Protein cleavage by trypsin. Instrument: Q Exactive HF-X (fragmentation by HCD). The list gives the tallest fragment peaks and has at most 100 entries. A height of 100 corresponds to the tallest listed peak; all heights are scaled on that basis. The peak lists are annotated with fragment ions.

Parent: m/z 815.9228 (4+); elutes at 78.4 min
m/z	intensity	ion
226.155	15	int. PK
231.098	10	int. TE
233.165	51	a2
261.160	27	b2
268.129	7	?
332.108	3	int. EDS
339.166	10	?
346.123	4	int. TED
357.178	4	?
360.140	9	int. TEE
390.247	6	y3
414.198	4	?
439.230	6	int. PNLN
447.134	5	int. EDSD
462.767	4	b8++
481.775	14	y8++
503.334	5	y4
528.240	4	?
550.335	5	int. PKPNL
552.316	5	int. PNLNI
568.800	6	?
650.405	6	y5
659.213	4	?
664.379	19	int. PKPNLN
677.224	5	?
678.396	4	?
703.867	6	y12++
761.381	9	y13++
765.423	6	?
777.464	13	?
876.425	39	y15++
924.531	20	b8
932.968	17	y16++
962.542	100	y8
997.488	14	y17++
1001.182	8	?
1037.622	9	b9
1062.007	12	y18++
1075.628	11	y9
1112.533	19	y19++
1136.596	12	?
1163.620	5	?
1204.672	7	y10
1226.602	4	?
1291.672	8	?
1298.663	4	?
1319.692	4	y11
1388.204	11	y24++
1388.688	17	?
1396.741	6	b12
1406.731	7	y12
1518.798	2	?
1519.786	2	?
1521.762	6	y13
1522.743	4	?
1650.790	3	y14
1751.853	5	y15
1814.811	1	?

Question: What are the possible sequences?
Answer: IFPKPNLNITEEITEDSDEIPSQFISRK - 99%

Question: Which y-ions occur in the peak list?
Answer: y3, y4, y5, y8, y9, y10, y11, y12, y13, y14, y15, y16, y17, y18, y19 and y24.

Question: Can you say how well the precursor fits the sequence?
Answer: That is an error of +0.3 ppm, since the calculated m/z is 815.9226.